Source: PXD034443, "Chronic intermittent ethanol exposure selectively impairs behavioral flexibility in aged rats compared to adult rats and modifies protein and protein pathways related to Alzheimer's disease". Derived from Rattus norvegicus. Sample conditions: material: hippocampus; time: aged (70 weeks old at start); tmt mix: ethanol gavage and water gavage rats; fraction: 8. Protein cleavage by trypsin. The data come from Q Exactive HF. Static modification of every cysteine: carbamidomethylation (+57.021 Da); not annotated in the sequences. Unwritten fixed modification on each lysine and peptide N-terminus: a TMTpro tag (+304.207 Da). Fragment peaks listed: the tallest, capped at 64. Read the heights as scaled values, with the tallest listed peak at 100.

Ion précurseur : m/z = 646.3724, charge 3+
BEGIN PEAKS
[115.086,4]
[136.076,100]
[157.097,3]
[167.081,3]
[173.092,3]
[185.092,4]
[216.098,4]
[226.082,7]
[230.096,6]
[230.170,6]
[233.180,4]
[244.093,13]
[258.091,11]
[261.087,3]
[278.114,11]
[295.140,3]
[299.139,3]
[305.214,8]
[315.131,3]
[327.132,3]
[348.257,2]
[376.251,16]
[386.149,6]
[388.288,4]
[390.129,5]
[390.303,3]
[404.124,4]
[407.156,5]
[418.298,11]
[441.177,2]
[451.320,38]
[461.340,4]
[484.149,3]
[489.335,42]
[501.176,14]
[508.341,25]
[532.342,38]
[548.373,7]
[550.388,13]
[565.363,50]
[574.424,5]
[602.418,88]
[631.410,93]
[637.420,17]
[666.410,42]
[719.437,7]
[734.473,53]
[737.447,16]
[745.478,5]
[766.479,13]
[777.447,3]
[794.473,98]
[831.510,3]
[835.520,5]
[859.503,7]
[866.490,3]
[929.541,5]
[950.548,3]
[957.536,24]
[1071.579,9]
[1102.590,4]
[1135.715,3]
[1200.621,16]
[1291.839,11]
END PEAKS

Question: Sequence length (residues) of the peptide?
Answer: 12 residues.

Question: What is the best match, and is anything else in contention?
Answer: AILPCQDTPSVK (confidence 99%)

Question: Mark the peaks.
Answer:
y(1): 451.32
y(2): 550.39
y(3): 637.42
y(4): 734.47
y(5): 835.52
y(6): 950.55
b(1): 376.25
b(2): 489.34
b(3): 602.42
b(5): 859.50
b(7): 1102.59
a(1): 348.26
a(2): 461.34
a(3): 574.42
a(5): 831.51
int. PCQ: 386.15
int. CQD: 404.12
int. PCQD: 501.18
cleaved tag: 305.21
Probable co-eluting peptide: INVYYNEATGGK [z=3] - y(2) 508.34, b(2) 532.34, y(3) 565.36, b(3) 631.41, y(4) 666.41, y(5) 737.45, b(4) 794.47, y(6) 866.49, b(5) 957.54, b(6) 1071.58, b(7) 1200.62